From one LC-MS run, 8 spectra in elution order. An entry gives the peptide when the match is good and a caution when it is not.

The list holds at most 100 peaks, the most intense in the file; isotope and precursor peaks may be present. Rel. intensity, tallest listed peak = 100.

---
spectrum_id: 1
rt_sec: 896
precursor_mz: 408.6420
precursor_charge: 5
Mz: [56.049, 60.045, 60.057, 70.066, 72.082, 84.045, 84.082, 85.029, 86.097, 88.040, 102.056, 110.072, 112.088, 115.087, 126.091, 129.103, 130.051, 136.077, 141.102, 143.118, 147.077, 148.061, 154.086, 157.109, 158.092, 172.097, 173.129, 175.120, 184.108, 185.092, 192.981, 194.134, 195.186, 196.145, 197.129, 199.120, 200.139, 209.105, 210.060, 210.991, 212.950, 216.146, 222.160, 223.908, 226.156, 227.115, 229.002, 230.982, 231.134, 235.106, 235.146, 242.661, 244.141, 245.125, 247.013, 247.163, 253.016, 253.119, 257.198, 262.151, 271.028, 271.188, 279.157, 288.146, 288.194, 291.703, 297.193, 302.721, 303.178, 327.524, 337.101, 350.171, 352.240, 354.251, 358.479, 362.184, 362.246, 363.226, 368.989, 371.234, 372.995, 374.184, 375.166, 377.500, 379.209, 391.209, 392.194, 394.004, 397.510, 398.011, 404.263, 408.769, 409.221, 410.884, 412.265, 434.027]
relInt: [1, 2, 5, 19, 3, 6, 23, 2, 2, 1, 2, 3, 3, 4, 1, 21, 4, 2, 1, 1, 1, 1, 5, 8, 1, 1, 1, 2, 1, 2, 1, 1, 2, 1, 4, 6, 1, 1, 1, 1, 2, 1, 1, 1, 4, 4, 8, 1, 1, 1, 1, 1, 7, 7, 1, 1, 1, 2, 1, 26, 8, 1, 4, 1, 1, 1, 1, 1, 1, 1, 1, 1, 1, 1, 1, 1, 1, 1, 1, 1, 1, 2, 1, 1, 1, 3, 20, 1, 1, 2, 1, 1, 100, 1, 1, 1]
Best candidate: unidentified

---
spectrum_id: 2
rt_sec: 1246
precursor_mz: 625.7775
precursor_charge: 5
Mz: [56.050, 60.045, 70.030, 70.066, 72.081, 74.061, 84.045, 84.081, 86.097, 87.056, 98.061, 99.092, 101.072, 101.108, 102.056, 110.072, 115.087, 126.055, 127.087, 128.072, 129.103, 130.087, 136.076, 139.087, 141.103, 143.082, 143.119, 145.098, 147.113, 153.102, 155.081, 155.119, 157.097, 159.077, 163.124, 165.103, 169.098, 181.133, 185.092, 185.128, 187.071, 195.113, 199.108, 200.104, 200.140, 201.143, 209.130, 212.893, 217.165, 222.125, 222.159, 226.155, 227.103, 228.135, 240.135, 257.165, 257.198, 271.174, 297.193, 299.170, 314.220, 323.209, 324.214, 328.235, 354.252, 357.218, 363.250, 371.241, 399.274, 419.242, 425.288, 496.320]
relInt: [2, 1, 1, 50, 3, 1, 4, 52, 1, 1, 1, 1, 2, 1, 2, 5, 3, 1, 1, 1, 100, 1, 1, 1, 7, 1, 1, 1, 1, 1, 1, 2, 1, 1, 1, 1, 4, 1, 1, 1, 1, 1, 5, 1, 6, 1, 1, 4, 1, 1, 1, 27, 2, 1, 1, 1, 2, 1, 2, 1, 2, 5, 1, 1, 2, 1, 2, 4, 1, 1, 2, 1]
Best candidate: unidentified

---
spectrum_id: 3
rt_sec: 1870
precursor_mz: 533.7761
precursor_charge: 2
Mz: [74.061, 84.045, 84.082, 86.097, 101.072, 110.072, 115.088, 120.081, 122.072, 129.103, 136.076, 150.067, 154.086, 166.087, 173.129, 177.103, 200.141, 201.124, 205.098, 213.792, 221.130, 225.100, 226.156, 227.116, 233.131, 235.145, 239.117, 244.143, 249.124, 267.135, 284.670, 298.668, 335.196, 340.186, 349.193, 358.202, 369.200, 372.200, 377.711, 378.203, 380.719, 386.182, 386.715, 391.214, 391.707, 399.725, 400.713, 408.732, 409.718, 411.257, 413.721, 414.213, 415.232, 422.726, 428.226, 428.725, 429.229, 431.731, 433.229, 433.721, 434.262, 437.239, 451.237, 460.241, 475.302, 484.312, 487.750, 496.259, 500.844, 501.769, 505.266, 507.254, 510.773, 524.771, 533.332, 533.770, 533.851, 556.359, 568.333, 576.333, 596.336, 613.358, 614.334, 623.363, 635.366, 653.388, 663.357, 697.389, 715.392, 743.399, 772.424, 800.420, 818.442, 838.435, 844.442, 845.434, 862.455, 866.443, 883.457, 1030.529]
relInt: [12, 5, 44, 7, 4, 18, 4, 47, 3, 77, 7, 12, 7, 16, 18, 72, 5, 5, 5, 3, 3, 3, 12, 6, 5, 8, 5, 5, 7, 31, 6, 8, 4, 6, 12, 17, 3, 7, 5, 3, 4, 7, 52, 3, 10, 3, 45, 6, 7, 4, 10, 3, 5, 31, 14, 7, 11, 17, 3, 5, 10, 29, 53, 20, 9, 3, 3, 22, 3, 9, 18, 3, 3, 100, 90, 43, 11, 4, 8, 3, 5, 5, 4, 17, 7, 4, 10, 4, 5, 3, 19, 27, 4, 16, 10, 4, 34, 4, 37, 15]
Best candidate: GFSRKSHTF, 0.90
Mass error: +1.9 ppm
Matched intensity: 50%
Peak assignments:
166.087 y1
267.135 y2
862.455 y7
431.731 y7²⁺
505.266 y8²⁺
205.098 b2
576.333 b5
663.357 b6
800.420 b7
400.713 b7²⁺
451.237 b8²⁺
249.124 y2-H2O
386.182 y3-H2O
844.442 y7-H2O
845.434 y7-NH3
422.726 y7-H2O²⁺
496.259 y8-H2O²⁺
391.707 b7-H2O²⁺
883.457 b8-H2O
177.103 a2
635.366 a6
772.424 a7
524.771 parent-H2O²⁺
225.100 internal SH
239.117 internal HT
244.143 internal SR
74.061 immonium T
84.082 immonium K-NH3
110.072 immonium H
120.081 immonium F

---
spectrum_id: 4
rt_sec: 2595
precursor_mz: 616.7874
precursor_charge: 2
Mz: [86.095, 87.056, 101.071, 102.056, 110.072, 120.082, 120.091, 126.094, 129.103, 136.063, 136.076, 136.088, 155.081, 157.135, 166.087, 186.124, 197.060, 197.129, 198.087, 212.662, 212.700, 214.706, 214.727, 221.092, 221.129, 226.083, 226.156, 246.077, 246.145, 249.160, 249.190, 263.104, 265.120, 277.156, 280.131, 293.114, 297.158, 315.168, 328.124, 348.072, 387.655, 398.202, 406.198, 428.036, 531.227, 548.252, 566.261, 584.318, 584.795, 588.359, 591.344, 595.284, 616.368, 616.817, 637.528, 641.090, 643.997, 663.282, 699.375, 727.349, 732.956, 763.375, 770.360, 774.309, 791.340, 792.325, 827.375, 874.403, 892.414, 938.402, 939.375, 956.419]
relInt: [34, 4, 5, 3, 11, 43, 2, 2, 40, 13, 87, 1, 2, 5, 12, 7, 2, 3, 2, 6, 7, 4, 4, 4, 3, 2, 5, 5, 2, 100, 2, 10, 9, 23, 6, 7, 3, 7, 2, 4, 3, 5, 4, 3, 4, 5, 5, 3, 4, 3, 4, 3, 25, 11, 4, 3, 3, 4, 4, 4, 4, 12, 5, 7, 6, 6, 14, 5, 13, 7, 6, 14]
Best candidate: LYEGKM(ox)SQNF, 0.85; alternatively something else, 0.15
Mass error: +4.8 ppm
Matched intensity: 60%
Peak assignments:
166.087 y1
280.131 y2
770.360 y6
827.375 y7
956.419 y8
277.156 b2
406.198 b3
263.104 y2-NH3
763.375 y7-CH4SO
938.402 y8-H2O
249.160 a2
186.124 internal GK
265.120 internal YE-CO
293.114 internal YE
297.158 internal EGK-H2O
315.168 internal EGK
86.095 immonium L/I
87.056 immonium N
101.071 immonium Q
102.056 immonium E
120.082 immonium F
136.076 immonium Y

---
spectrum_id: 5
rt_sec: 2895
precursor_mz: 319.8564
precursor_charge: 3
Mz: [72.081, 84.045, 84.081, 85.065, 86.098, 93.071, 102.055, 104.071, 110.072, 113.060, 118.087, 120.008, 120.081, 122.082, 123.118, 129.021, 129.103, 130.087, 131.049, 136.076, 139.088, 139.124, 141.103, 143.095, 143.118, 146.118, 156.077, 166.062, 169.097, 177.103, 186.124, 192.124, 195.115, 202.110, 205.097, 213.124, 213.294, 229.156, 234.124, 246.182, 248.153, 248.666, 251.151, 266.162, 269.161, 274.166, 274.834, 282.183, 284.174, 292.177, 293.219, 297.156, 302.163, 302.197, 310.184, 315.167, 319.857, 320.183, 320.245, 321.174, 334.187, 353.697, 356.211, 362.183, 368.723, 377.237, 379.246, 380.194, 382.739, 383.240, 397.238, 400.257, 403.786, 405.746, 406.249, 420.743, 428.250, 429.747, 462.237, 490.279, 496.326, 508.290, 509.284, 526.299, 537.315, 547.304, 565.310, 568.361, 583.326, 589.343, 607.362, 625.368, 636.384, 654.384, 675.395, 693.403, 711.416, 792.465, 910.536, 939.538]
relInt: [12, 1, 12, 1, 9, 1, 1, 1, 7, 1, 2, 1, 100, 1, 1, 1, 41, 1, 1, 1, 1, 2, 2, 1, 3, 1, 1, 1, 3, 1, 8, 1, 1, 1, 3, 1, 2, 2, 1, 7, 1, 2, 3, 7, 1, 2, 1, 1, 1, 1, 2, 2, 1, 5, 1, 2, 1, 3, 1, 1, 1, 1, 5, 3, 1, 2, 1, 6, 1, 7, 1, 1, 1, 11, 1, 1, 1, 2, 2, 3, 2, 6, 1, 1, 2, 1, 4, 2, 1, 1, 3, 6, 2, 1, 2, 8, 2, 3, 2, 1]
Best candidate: FGKELHKV, 0.99
Mass error: +3.1 ppm
Matched intensity: 63%
Peak assignments:
118.087 y1
246.182 y2
383.240 y3
192.124 y3²⁺
496.326 y4
248.666 y4²⁺
625.368 y5
377.237 y6²⁺
405.746 y7²⁺
205.097 b2
462.237 b4
420.743 b7²⁺
229.156 y2-NH3
607.362 y5-H2O
368.723 y6-NH3²⁺
397.238 y7-NH3²⁺
177.103 a2
319.857 parent³⁺
186.124 internal GK
251.151 internal LH
266.162 internal HK
297.156 internal GKE-H2O
315.167 internal GKE
362.183 internal ELH-H2O
379.246 internal LHK
380.194 internal ELH
428.250 internal GKEL
508.290 internal KELH
72.081 immonium V
84.045 immonium E-H2O
84.081 immonium K-NH3
86.098 immonium L/I
102.055 immonium E
110.072 immonium H
120.081 immonium F
406.249 y7²⁺ 13C

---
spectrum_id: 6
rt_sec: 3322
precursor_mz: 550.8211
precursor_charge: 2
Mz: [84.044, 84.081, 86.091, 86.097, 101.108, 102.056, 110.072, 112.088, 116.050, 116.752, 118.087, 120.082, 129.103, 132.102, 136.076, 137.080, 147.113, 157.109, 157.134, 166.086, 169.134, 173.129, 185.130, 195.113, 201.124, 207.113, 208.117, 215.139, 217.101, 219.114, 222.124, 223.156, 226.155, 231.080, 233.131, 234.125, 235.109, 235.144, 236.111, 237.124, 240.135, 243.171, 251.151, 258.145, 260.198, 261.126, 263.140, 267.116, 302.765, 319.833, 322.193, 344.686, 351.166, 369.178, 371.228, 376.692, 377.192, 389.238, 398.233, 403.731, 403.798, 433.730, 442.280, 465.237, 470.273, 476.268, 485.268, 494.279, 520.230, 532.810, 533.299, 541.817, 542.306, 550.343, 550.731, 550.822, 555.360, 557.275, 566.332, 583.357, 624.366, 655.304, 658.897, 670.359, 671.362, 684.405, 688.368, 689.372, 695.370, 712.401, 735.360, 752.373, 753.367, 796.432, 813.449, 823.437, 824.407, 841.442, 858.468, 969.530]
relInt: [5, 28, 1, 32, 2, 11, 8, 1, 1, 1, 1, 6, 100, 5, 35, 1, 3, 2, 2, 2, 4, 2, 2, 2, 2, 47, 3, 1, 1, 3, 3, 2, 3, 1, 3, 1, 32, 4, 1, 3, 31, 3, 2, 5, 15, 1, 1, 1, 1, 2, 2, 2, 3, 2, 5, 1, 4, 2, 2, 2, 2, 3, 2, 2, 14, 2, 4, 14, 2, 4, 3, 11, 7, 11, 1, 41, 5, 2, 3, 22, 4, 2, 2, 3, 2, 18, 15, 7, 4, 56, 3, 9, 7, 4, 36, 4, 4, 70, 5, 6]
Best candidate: unknown

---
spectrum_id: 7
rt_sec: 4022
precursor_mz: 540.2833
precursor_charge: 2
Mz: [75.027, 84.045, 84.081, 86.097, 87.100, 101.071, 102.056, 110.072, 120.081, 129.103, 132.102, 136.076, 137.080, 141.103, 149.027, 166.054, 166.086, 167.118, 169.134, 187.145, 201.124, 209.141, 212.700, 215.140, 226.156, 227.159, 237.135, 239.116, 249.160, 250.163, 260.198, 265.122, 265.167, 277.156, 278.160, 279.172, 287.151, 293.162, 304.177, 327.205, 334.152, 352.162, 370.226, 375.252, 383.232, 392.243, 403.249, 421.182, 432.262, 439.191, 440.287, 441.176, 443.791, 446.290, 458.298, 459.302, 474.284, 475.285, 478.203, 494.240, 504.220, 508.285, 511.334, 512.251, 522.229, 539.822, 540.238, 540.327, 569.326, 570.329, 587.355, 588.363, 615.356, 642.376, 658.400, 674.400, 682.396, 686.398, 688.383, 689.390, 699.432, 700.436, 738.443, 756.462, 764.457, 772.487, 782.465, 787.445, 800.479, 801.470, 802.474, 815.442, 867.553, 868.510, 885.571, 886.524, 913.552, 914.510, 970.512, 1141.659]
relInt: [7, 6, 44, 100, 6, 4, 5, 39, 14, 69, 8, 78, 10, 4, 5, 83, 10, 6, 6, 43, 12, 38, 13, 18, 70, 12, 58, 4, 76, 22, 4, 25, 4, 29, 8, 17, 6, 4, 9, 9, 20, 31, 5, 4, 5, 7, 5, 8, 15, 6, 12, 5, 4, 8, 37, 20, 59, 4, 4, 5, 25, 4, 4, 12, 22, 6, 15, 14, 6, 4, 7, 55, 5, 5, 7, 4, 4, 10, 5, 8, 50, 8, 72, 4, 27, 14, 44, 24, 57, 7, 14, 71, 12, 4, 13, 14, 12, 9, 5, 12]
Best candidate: FRLPTAEVM(ox), 0.90
Mass error: +3.6 ppm
Matched intensity: 20%
Peak assignments:
166.054 y1
265.122 y2
304.177 b2
615.356 b5
686.398 b6
815.442 b7
914.510 b8
201.124 y2-CH4SO
287.151 b2-NH3
658.400 a6
787.445 a7
508.285 parent-CH4SO²⁺
84.045 immonium E-H2O
86.097 immonium L/I
102.056 immonium E
120.081 immonium F
87.100 immonium L/I 13C

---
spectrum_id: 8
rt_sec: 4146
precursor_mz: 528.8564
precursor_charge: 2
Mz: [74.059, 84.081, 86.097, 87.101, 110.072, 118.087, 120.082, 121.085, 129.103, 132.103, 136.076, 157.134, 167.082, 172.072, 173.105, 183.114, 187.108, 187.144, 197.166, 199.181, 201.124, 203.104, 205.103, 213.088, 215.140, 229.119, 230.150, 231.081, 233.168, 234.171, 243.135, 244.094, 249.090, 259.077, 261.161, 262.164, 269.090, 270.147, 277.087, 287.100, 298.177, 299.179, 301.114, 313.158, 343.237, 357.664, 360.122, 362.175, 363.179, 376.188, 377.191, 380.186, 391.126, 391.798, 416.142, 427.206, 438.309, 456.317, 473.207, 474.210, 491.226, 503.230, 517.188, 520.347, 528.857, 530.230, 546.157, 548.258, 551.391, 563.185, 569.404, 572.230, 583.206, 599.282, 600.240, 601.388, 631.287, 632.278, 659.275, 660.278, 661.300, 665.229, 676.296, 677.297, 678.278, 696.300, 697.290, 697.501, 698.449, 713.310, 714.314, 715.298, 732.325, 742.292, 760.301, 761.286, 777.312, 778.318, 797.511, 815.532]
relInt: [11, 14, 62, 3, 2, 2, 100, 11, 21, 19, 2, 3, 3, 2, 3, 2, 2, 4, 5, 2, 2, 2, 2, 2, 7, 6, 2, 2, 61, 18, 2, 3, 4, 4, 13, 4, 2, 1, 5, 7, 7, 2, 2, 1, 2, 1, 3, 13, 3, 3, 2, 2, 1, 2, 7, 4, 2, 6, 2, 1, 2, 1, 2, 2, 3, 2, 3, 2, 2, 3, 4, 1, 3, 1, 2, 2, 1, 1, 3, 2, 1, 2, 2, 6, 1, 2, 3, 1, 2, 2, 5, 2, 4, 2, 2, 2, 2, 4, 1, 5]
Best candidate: none found

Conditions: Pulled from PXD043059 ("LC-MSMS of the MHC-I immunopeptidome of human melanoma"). The biological material was derived from Homo sapiens. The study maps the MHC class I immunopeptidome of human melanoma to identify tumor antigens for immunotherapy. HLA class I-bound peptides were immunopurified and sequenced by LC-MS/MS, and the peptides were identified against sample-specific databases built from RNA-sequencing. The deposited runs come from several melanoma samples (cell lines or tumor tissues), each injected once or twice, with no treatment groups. The peptides were not produced by a protease digestion step. The mass spectrometer used for acquisition was orbitrap.